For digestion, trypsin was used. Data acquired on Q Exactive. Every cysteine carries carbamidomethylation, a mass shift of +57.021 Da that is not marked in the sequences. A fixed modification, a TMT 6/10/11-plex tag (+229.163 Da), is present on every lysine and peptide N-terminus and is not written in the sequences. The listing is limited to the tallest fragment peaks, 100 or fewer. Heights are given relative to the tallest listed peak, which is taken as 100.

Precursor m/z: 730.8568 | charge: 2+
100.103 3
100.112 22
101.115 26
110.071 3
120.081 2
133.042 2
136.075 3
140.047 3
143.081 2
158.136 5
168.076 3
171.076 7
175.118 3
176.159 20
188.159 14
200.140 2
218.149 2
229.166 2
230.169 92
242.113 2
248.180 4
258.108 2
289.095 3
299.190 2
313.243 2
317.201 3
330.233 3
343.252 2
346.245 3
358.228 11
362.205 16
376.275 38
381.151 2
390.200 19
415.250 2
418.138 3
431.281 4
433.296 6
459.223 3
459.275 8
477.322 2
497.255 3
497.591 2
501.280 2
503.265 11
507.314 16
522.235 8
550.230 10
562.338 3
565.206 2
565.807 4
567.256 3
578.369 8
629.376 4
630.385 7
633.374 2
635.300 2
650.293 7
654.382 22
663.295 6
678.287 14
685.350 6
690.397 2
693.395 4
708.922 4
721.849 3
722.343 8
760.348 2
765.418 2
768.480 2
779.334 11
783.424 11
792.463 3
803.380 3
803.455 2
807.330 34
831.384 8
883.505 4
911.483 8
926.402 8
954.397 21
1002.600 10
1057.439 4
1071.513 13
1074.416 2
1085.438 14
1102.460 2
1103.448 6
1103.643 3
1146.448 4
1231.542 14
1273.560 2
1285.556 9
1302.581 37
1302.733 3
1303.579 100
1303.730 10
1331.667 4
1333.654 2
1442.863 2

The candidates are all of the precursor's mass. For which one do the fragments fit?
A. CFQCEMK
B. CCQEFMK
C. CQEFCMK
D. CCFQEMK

Option: B; peptide: CCQEFMK. For the b and y ions, the match counts are 6 for A, 12 for B, 6 for C and 8 for D.

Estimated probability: 0.99
Annotated peaks: Imm-F (120.081); Imm-C(cam) (133.042); whole tag (230.169); a1 (362.205); y1 (376.275); b1 (390.200); int(CQE) (418.138); y2 (507.314); a2 (522.235); b2 (550.230); int(CQEF) (565.206); a3 (650.293); y3 (654.382); b3 (678.287); parent-H2O++ (721.849); parent-NH3++ (722.343); y4-H2O (765.418); a4 (779.334); y4 (783.424); b4 (807.330); y5 (911.483); a5 (926.402); b5 (954.397); a6 (1057.439); y6 (1071.513); b6 (1085.438)